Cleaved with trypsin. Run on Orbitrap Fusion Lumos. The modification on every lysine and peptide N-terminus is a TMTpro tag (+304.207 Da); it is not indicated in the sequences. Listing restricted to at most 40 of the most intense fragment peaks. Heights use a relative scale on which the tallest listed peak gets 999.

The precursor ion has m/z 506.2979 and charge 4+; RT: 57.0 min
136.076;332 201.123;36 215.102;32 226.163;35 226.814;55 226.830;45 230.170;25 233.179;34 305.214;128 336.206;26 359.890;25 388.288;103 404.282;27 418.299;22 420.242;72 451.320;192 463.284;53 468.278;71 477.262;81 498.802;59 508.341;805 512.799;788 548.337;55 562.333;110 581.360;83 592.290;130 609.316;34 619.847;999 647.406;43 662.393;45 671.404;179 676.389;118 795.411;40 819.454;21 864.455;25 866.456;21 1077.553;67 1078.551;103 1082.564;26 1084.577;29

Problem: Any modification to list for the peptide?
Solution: Yes (deamidation on N3).

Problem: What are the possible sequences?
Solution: DGN(deam)KVDLYGK
Assignment confidence: very strong, 99%

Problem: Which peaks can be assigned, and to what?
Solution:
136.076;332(immonium Y) 201.123;36(?) 215.102;32(int(VD)) 226.163;35(y1^2) 226.814;55(?) 226.830;45(?) 230.170;25(?) 233.179;34(?) 305.214;128(tag ion) 336.206;26(y3^2) 359.890;25(?) 388.288;103(?) 404.282;27(?) 418.299;22(?) 420.242;72(b1) 451.320;192(y1) 463.284;53(?) 468.278;71(?) 477.262;81(b2) 498.802;59(?) 508.341;805(y2) 512.799;788(b4^2) 548.337;55(int(N(deam)K)) 562.333;110(b5^2) 581.360;83(?) 592.290;130(b3) 609.316;34(?) 619.847;999(b6^2) 647.406;43(int(N(deam)KV)) 662.393;45(?) 671.404;179(y3) 676.389;118(b7^2) 795.411;40(?) 819.454;21(?) 864.455;25(?) 866.456;21(?) 1077.553;67(?) 1078.551;103(?) 1082.564;26(?) 1084.577;29(?)

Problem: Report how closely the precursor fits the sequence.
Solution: We calculate m/z 506.2976, so the error is +0.5 ppm.